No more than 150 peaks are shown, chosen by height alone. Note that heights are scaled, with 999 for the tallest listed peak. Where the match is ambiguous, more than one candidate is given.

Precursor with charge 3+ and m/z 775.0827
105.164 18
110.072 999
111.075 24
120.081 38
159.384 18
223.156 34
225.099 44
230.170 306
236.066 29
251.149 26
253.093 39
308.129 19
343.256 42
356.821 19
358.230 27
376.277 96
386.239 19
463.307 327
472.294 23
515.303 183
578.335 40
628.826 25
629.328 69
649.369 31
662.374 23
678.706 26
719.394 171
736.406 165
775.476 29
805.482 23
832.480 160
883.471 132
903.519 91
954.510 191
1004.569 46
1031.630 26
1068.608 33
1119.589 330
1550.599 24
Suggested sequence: [+229.1629]-IGDFGLATDHLAFSADSK[+229.1629]
Estimated probability: 0.99
Modifications: a TMT 6/10/11-plex tag on the N-terminus and a TMT 6/10/11-plex tag on K18; Monoisotopic mass: 2322.2262 Da; Precursor error: +0.0 ppm; Share of listed intensity explained: 90%; From protein: eIF-2-alpha kinase GCN2 (EIF2AK4, Q9P2K8); Location: 864-881; Organism: Homo sapiens; Measured neutral mass: 2322.226 Da; Stretches of unproven order: G2-D3
Explained peaks: 376.28 is y1; 463.31 is y2; 578.34 is y3; 649.37 is y4; 736.41 is y5; 883.47 is y6; 954.51 is y7; 343.26 is b1; 515.30 is b3; 662.37 is b4; 719.39 is b5; 832.48 is b6; 903.52 is b7; 1004.57 is b8; 1119.59 is b9; 628.83 is b10^2; 223.16 is y2-H2O^2; 225.10 is internal-DH-CO; 251.15 is internal-HL; 253.09 is internal-DH; 110.07 is H immonium; 120.08 is F immonium; 230.17 is cleaved tag; 111.08 is H immonium isotope

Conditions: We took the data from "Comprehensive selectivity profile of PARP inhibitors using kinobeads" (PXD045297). Derived from Homo sapiens. The sample: material: lysate mix of HEK293, K-562, HepG2 cells and placenta; method: kinobeads pull-down, TMT labelled. The peptides come from proteins digested with trypsin.